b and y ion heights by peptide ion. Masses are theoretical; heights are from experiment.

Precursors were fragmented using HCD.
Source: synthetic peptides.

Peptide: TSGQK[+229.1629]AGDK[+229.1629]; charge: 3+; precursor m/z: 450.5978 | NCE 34
(189.09, 24%) b2
(366.22, 9%) b5 2+
(374.17, 5%) b4
(376.28, 55%) y1
(401.73, 17%) b6 2+
(488.81, 82%) y5 2+
(491.30, 27%) y2
(548.32, 82%) y3
(552.84, 21%) y6 2+
(581.35, 100%) y7 2+
(619.36, 63%) y4
(624.87, 21%) y8 2+
(802.46, 4%) b6

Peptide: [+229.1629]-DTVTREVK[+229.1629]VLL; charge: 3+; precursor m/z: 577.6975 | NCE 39
(132.10, 15%) y1
(245.19, 24%) y2
(345.20, 96%) b1
(401.73, 43%) b5 2+
(446.24, 62%) b2
(466.26, 23%) b6 2+
(515.79, 5%) b7 2+
(543.37, 12%) y7 2+
(545.31, 100%) b3
(593.89, 13%) y8 2+
(643.42, 5%) y9 2+
(646.36, 34%) b4
(693.95, 94%) y10 2+
(701.51, 30%) y4
(743.95, 7%) b9 2+
(800.58, 16%) y5
(802.46, 8%) b5
(929.62, 16%) y6
(1030.57, 11%) b7

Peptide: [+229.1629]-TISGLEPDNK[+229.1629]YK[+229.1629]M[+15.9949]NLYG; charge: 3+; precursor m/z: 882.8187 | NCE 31
(331.22, 38%) b1
(444.30, 38%) b2
(531.33, 12%) b3
(588.36, 12%) b4
(701.44, 25%) b5
(757.43, 38%) b10 2+
(802.95, 75%) y9 2+
(830.48, 100%) b6
(838.97, 12%) b11 2+
(908.99, 38%) y11 2+
(1042.56, 75%) b8

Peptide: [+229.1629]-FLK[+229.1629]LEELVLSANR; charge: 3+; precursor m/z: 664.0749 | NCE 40
(175.12, 65%) y1
(289.16, 6%) y2
(360.20, 5%) y3
(377.24, 27%) b1
(424.29, 23%) b3 2+
(447.23, 17%) y4
(480.84, 14%) b4 2+
(490.32, 13%) b2
(545.36, 33%) b5 2+
(560.32, 25%) y5
(609.88, 100%) b6 2+
(659.38, 16%) y6
(666.42, 88%) b7 2+
(715.95, 59%) b8 2+
(750.95, 13%) y11 2+
(772.47, 32%) y7
(807.49, 30%) y12 2+
(901.51, 27%) y8
(908.55, 9%) b12 2+
(1030.55, 19%) y9
(1143.64, 20%) y10

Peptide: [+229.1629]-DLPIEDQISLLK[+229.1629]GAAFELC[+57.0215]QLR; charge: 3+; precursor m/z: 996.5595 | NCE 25
(175.12, 15%) y1
(288.20, 3%) y2
(345.20, 27%) b1
(416.26, 4%) y3
(458.28, 62%) b2
(576.29, 5%) y4
(689.38, 24%) y5
(761.42, 12%) y11 2+
(797.46, 10%) b5
(817.97, 14%) y12 2+
(874.51, 9%) y13 2+
(912.55, 100%) b12 2+
(918.02, 13%) y14 2+
(941.06, 17%) b13 2+
(965.49, 13%) y7
(974.57, 23%) y15 2+
(976.58, 36%) b14 2+
(1012.10, 25%) b15 2+
(1036.52, 12%) y8
(1038.60, 83%) y16 2+
(1040.55, 8%) b7
(1085.63, 20%) b16 2+
(1096.11, 21%) y17 2+
(1107.56, 6%) y9
(1150.15, 35%) b17 2+
(1153.63, 8%) b8
(1160.63, 10%) y18 2+
(1164.58, 37%) y10
(1206.69, 11%) b18 2+
(1265.70, 89%) y20 2+
(1286.71, 8%) b19 2+
(1322.24, 37%) y21 2+
(1350.74, 6%) b20 2+
(1407.28, 18%) b21 2+
(1521.84, 8%) y11

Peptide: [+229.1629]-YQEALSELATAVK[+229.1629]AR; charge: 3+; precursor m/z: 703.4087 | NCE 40
(175.12, 36%) y1
(246.16, 9%) y2
(302.21, 2%) y3 2+
(351.74, 4%) y4 2+
(387.26, 9%) y5 2+
(393.23, 39%) b1
(437.79, 11%) y6 2+
(473.31, 12%) y7 2+
(521.29, 37%) b2
(529.85, 28%) y8 2+
(594.37, 6%) y9 2+
(603.41, 12%) y3
(637.89, 12%) y10 2+
(650.33, 83%) b3
(694.43, 6%) y11 2+
(702.48, 17%) y4
(721.37, 100%) b4
(729.95, 11%) y12 2+
(773.52, 24%) y5
(794.47, 7%) y13 2+
(834.46, 46%) b5
(858.50, 14%) y14 2+
(874.57, 41%) y6
(921.49, 30%) b6
(932.04, 5%) b13 2+
(945.60, 49%) y7
(967.55, 11%) b14 2+
(1050.53, 47%) b7
(1058.69, 24%) y8
(1163.61, 9%) b8
(1187.73, 13%) y9
(1234.65, 5%) b9
(1274.76, 33%) y10
(1335.70, 2%) b10
(1387.85, 13%) y11
(1406.74, 1%) b11
(1458.88, 10%) y12
(1505.80, 1%) b12
(1587.93, 5%) y13

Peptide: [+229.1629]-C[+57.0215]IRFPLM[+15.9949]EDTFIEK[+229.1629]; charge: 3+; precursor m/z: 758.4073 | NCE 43
(253.16, 3%) y2 2+
(330.20, 25%) b3 2+
(376.28, 100%) y1
(403.73, 2%) b4 2+
(452.26, 5%) b5 2+
(503.28, 18%) b2
(505.32, 49%) y2
(508.80, 10%) b6 2+
(618.40, 32%) y3
(659.39, 7%) b3
(704.35, 5%) b9 2+
(765.47, 16%) y4
(866.52, 14%) y5
(981.55, 4%) y6
(1016.59, 3%) b6

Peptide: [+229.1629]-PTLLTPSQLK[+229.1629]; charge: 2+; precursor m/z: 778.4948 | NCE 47
(327.22, 4%) b1
(376.28, 56%) y1
(428.27, 100%) b2
(489.36, 22%) y2
(541.35, 77%) b3
(617.42, 7%) y3
(654.44, 38%) b4
(704.45, 7%) y4
(755.49, 13%) b5
(801.50, 28%) y5
(902.55, 4%) y6
(1015.63, 2%) y7

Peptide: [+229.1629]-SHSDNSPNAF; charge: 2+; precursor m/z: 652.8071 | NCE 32
(166.09, 5%) y1
(237.12, 4%) y2
(385.69, 14%) b5 2+
(429.20, 64%) b6 2+
(448.22, 25%) y4
(454.26, 13%) b2
(477.73, 17%) b7 2+
(534.75, 80%) b8 2+
(535.25, 73%) y5
(541.29, 7%) b3
(570.27, 48%) b9 2+
(656.32, 27%) b4
(770.36, 41%) b5
(857.40, 100%) b6
(1068.49, 8%) b8

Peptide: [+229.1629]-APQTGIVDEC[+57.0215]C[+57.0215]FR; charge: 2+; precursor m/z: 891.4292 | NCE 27
(175.12, 19%) y1
(301.21, 100%) b1
(322.19, 3%) y2
(398.26, 2%) b2
(482.22, 2%) y3
(526.32, 9%) b3
(627.37, 8%) b4
(642.25, 12%) y4
(684.39, 5%) b5
(741.33, 25%) y12 2+
(771.29, 50%) y5
(797.47, 9%) b6
(886.32, 9%) y6
(896.54, 9%) b7
(985.39, 9%) y7
(1011.57, 35%) b8
(1098.47, 3%) y8
(1140.61, 8%) b9
(1155.49, 10%) y9
(1256.54, 12%) y10
(1300.64, 3%) b10
(1384.60, 2%) y11
(1460.67, 2%) b11
(1481.65, 61%) y12
(1607.74, 3%) b12

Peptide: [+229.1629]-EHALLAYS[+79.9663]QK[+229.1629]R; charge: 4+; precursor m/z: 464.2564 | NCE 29
(175.12, 14%) y1
(248.64, 97%) b2 2+
(266.69, 4%) y2 2+
(284.16, 100%) b3 2+
(330.72, 14%) y3 2+
(340.70, 58%) b4 2+
(359.21, 23%) b1
(392.21, 3%) y7 3+
(397.24, 21%) b5 2+
(432.76, 11%) b6 2+
(496.27, 93%) b2
(531.27, 26%) y6 2+
(567.31, 77%) b3
(587.81, 41%) y7 2+
(644.35, 15%) y8 2+
(679.87, 5%) y9 2+
(680.39, 19%) b4

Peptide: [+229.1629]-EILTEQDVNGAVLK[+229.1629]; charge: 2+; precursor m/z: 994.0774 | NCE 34
(359.21, 82%) b1
(376.28, 100%) y1
(472.30, 77%) b2
(489.36, 65%) y2
(585.38, 80%) b3
(686.43, 35%) b4
(716.49, 40%) y5
(815.47, 38%) b5
(830.53, 45%) y6
(929.60, 49%) y7
(943.53, 25%) b6
(1044.63, 27%) y8
(1058.56, 63%) b7
(1157.63, 30%) b8
(1172.68, 20%) y9
(1271.67, 14%) b9
(1301.73, 17%) y10
(1328.69, 16%) b10
(1399.73, 24%) b11
(1402.77, 33%) y11
(1498.80, 20%) b12
(1515.86, 17%) y12
(1611.88, 11%) b13
(1628.94, 8%) y13

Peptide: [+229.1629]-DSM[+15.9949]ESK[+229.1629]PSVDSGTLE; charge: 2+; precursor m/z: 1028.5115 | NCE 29
(148.06, 2%) y1
(261.14, 9%) y2
(345.20, 59%) b1
(432.23, 14%) b2
(506.25, 2%) y5
(579.26, 5%) b3
(621.27, 1%) y6
(625.33, 4%) b7 2+
(668.84, 10%) b8 2+
(708.31, 10%) b4
(718.38, 20%) b9 2+
(720.34, 1%) y7
(775.89, 100%) b10 2+
(795.34, 5%) b5
(819.41, 12%) b11 2+
(847.92, 14%) b12 2+
(898.44, 32%) b13 2+
(904.43, 27%) y9
(954.98, 27%) b14 2+
(1152.60, 14%) b6
(1261.68, 5%) y10
(1348.72, 8%) y11
(1477.76, 2%) y12

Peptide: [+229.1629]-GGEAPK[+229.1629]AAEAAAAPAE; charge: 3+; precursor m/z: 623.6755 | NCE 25
(148.06, 2%) y1
(219.10, 2%) y2
(316.15, 51%) y3
(387.19, 6%) y4
(570.84, 2%) b8 2+
(635.36, 4%) b9 2+
(670.88, 5%) b10 2+
(706.40, 11%) b11 2+
(741.92, 29%) b12 2+
(777.44, 100%) b13 2+
(861.48, 2%) b15 2+